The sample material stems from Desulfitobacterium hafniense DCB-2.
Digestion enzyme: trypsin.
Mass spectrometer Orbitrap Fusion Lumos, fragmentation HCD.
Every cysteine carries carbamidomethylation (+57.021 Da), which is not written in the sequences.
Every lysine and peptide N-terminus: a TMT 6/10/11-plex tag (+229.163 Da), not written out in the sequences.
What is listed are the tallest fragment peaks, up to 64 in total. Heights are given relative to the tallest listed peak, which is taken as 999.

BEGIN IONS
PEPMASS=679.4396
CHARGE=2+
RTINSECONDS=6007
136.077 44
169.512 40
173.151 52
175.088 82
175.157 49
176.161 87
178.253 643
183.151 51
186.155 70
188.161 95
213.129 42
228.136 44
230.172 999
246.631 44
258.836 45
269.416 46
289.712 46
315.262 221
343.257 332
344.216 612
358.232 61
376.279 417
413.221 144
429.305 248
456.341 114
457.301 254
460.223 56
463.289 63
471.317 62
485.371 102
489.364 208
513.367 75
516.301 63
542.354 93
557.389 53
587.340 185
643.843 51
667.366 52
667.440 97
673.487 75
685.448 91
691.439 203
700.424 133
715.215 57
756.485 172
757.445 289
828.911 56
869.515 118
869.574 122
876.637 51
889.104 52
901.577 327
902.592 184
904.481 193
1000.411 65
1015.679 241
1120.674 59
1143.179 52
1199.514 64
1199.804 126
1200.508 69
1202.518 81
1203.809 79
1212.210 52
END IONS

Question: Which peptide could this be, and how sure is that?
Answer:
- NIPIW[+15.9949]IK | high

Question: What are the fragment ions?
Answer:
230.172 → tag ion
344.216 → b1
376.279 → y1
413.221 → internal PIW[+15.9949]
429.305 → a2
457.301 → b2
489.364 → y2
667.440 → b4
691.439 → y3
869.515 → b5
901.577 → y5